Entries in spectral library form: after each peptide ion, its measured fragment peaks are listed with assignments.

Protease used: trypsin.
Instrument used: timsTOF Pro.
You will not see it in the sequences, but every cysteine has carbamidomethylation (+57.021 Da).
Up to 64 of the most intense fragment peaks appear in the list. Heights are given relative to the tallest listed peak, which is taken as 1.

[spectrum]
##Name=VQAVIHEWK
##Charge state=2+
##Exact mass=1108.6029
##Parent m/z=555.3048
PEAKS
[194.076, 0.10]
[267.106, 0.18]
[282.141, 0.06] [b3-NH3+]
[312.171, 0.06]
[317.128, 0.06]
[356.691, 0.07] [y5++]
[365.195, 0.07]
[380.192, 0.20] [int(IHE)]
[394.244, 0.10]
[398.213, 0.08]
[406.217, 0.06]
[407.726, 0.06]
[408.184, 0.07]
[421.251, 0.14] [int(AVIH)]
[432.225, 0.06]
[432.726, 0.06]
[435.171, 0.11]
[442.744, 0.06]
[450.237, 0.05]
[451.226, 0.06]
[456.732, 0.06]
[463.229, 0.10]
[471.187, 0.08]
[471.232, 0.06]
[473.253, 0.07] [b8-H2O++]
[483.321, 0.05]
[497.194, 0.08]
[497.263, 0.28] [y8-NH3++]
[497.756, 0.14]
[504.297, 0.06]
[505.301, 0.08]
[506.262, 0.06]
[532.265, 0.05]
[533.284, 0.06]
[536.272, 0.07]
[547.800, 0.06]
[550.293, 0.35]
[563.271, 0.06]
[567.272, 0.16]
[581.271, 0.08]
[582.263, 0.09] [y4-NH3+]
[599.288, 0.59] [y4+]
[601.277, 0.06]
[604.014, 0.05]
[648.379, 0.09] [b6+]
[651.364, 0.08]
[660.329, 0.10]
[661.313, 0.11]
[662.333, 0.08]
[678.348, 0.09]
[691.352, 0.06]
[708.362, 0.06]
[709.382, 0.06]
[712.371, 0.40] [y5+]
[736.357, 0.09]
[736.372, 0.08]
[761.386, 0.06]
[811.420, 0.11]
[811.442, 0.25] [y6+]
[882.478, 1.00] [y7+]
[993.506, 0.17] [y8-NH3+]
[994.503, 0.18] [y8-NH3+ isotope]
[1010.520, 0.06]
[1011.533, 0.08]
Probability correct: 99%